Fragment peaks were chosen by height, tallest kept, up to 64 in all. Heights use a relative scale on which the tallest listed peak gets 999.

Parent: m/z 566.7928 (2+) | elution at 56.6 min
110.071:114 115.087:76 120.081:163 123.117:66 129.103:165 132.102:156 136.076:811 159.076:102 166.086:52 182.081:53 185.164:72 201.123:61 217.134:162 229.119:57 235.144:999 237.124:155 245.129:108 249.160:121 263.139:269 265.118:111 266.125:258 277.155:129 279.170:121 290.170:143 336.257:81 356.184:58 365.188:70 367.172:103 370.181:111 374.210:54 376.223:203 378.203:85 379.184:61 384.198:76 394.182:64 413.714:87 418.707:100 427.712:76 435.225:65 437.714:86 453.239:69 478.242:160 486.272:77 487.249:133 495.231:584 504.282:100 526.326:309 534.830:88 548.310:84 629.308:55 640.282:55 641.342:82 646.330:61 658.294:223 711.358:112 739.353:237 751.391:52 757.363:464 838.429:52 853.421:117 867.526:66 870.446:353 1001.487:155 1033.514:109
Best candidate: VYTQHQPFL
Confidence in the match: 0.99
Alternatives: n/a
Elemental formula: C54H77N13O14 | Monoisotopic mass: 1131.5713 Da | Precursor error: -0.2 ppm | Explained intensity: 66% | Backbone bonds with an ion: 7 of 8 | Neutral mass: 1131.571 Da | Stretches of unproven order: T3-Q4
Assignments: [(235.14, "a2+"), (136.08, "immonium Y"), (495.23, "int(TQHQ)"), (757.36, "b6+"), (870.45, "y7+"), (263.14, "b2+"), (266.13, "int(QH)"), (739.35, "b6-H2O+"), (376.22, "y3+"), (120.08, "immonium F"), (132.10, "y1+"), (237.12, "int(YT-CO)"), (1001.49, "b8+"), (487.25, "y4-NH3+"), (279.17, "y2+"), (853.42, "y7-NH3+"), (110.07, "immonium H"), (370.18, "b6-H2O++"), (265.12, "int(YT)"), (1033.51, "y8+"), (245.13, "b2-H2O+"), (367.17, "int(TQH)"), (504.28, "y4+"), (418.71, "b7-H2O++"), (641.34, "y5+"), (486.27, "y4-H2O+"), (427.71, "b7++"), (394.18, "int(QHQ)"), (379.18, "b6++"), (629.31, "b5+")]

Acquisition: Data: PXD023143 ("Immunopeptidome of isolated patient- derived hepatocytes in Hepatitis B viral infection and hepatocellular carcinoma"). The sample comes from Homo sapiens. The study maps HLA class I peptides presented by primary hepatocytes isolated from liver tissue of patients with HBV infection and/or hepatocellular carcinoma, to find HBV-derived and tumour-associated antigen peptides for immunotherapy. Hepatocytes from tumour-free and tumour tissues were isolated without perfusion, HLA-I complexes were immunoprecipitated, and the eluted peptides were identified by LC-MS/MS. Sample preparation did not include digestion with a protease. Mass spectrometer Orbitrap Fusion Lumos, fragmentation HCD.